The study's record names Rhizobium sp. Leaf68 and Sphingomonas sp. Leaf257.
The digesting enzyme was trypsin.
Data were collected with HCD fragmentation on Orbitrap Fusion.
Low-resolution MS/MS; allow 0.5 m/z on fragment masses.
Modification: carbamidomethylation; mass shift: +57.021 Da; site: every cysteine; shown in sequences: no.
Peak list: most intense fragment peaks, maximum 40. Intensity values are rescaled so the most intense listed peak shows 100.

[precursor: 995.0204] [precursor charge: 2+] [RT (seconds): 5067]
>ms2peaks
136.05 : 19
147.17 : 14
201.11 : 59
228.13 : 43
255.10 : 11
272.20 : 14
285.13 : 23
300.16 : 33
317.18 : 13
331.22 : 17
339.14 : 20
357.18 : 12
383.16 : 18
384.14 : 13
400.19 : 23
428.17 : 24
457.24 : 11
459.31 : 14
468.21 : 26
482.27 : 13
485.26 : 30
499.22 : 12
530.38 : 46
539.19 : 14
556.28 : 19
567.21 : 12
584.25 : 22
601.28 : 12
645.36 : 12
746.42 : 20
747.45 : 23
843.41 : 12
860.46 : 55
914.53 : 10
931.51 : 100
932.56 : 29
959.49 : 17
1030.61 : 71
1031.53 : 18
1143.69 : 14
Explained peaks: 147.17 = y1 +K, 331.22 = y3 +AL, 459.31 = y4 +Q, 530.38 = y5 +A, 645.36 = y6 +D, 746.42 = y7 +T, 860.46 = y8 +N, 931.51 = y9 +A, 1030.61 = y10 +V, 1143.69 = y11 +L, 201.11 = b2 +AE, 300.16 = b3 +V, 428.17 = b4 +Q, 485.26 = b5 +G, 584.25 = b6 +V, 959.49 = b9 +DFL, 843.41 = y8-NH3, 914.53 = y9-NH3, 468.21 = b5-NH3, 567.21 = b6-NH3, 272.20 = a3, 400.19 = a4, 457.24 = a5, 556.28 = a6, 932.56 = y9 isotope, 1031.53 = y10 isotope
Match: AEVQGVDFLVANTDAQALK - firm, 99%
PTMs: none
Formula: C87H141N23O30
Theoretical neutral mass: 1988.0215 Da
Precursor error: +2.4 ppm
Intensity explained: 75%
Backbone bonds with an ion: 15 of 18
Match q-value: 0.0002
Measured neutral mass: 1988.026 Da